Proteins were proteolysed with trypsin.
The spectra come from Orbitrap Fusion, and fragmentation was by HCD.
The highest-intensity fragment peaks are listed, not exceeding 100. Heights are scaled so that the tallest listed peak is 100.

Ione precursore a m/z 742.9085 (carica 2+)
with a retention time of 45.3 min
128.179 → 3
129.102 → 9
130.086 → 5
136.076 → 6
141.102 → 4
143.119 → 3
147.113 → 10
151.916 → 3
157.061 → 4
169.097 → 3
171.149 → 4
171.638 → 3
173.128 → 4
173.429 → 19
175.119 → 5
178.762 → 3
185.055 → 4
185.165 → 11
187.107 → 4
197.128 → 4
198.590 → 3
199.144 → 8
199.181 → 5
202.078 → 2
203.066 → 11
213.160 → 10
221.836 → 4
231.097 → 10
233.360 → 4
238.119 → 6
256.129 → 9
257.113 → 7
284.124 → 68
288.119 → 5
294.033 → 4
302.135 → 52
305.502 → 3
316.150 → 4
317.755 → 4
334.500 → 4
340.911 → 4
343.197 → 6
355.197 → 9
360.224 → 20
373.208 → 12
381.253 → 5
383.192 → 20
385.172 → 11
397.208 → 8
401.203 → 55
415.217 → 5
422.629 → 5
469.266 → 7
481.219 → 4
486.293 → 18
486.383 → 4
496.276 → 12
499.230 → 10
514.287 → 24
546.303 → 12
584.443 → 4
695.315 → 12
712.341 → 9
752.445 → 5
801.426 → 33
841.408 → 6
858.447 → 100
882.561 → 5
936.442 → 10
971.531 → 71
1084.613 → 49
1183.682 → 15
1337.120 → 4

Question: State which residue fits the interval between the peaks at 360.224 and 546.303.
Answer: The match is tryptophan (W): gap 186.079, residue mass 186.079.

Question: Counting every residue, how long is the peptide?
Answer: Length: 14 residues.

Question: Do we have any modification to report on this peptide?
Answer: No modifications to list.

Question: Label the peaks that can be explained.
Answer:
y1 +K: 147.113
y3 +NV: 360.224
y4 +W: 546.303
y7 +GPT: 801.426
y8 +G: 858.447
y9 +L: 971.531
y10 +I: 1084.613
y11 +V: 1183.682
b2 +DS: 203.066
b3 +V: 302.135
b4 +V: 401.203
b5 +I: 514.287
y1-H2O: 129.102
y1-NH3: 130.086
y3-NH3: 343.197
b2-H2O: 185.055
b3-H2O: 284.124
b4-H2O: 383.192
b5-H2O: 496.276
a4: 373.208
a5: 486.293
int. SV-H2O: 169.097
int. VV-CO: 171.149
int. VI-CO: 185.165
int. SV: 187.107
int. VV: 199.144
int. VI: 213.160
int. GPT-H2O: 238.119
int. GPT: 256.129
int. PTWN: 499.230

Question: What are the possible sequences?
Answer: DSVVILGGPTWNVK - 99%

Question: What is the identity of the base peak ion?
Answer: The signal at m/z 858.447 is annotated y8: the last 8 residues (GGPTWNVK), charge 1+.

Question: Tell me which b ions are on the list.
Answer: b2, b3, b4 and b5.